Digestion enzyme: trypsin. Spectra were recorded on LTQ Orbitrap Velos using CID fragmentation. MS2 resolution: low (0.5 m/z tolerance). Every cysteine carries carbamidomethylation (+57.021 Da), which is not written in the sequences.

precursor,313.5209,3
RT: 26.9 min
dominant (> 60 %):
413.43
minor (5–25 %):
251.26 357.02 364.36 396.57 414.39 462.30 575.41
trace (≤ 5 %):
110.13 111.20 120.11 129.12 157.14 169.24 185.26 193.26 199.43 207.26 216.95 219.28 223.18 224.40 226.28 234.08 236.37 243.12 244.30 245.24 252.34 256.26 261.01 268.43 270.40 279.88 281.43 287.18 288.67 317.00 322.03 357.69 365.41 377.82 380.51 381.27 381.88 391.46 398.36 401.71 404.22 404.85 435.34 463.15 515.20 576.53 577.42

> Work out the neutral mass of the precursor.
The expression (m/z − 1.00728) × 3 evaluates to 937.541 Da.

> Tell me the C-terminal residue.
K = lysine.

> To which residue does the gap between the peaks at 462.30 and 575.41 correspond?
It works out to 113.11, which fits leucine or isoleucine (L/I) (residue mass 113.08).

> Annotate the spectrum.
244.30 -> y2 +PK, 462.30 -> y4 +AM[+15.9949], 575.41 -> y5 +L, 357.02 -> y6 2+ +H, 413.43 -> y7 2+ +L, 364.36 -> b3 +LLH, 365.41 -> b3 M+1, 576.53 -> y5 M+1

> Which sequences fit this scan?
#1 LLHLAM[+15.9949]PK, confident

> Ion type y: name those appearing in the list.
y2, y4, y5, y6 and y7.